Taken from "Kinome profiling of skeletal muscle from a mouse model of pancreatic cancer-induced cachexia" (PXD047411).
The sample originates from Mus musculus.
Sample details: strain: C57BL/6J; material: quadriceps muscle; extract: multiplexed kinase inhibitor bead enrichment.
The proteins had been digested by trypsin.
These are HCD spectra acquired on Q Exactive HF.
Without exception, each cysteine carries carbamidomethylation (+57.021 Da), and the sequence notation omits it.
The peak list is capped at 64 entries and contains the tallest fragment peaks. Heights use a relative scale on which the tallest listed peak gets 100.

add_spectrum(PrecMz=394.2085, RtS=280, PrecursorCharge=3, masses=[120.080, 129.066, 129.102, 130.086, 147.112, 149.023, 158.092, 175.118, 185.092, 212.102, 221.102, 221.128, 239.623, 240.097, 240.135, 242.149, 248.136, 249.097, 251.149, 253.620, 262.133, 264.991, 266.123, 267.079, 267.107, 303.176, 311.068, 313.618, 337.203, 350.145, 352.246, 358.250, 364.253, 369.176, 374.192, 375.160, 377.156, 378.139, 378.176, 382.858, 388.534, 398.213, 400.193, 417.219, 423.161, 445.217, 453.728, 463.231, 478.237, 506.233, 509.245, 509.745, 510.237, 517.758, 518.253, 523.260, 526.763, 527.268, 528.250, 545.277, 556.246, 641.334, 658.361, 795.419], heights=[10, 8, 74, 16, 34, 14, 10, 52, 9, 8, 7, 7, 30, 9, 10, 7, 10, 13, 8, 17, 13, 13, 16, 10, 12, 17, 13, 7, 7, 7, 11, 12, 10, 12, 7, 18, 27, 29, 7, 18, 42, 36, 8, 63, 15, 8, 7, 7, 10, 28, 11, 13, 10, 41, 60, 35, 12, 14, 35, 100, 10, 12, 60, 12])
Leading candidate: KQEHLQNQR
Reliability: 0.99
Mods: none
Precursor mass error: -6.1 ppm
Intensity explained: 60%
Backbone bonds with an ion: 7 of 8
Protein: Xin actin-binding repeat-containing protein 2 (Xirp2, Q4U4S6)
Position in protein: 2580-2588
Protein's organism: Mus musculus
Peaks accounted for:
120.080: b2-H2O++
158.092: y1-NH3
175.118: y1
185.092: b3-NH3++
240.135: b2-NH3
242.149: int. LQ
249.097: int. EH-H2O
251.149: int. HL
253.620: b4-NH3++
262.133: b4++
267.107: int. EH
303.176: y2
369.176: b3-NH3
374.192: b6-NH3++
388.534: parent-NH3+++
398.213: y6++
400.193: y3-NH3
417.219: y3
453.728: y7-H2O++
506.233: b4-NH3
517.758: y8-H2O++
518.253: y8-NH3++
523.260: b4
526.763: y8++
527.268: y4-H2O
528.250: y4-NH3
545.277: y4
641.334: y5-NH3
658.361: y5
795.419: y6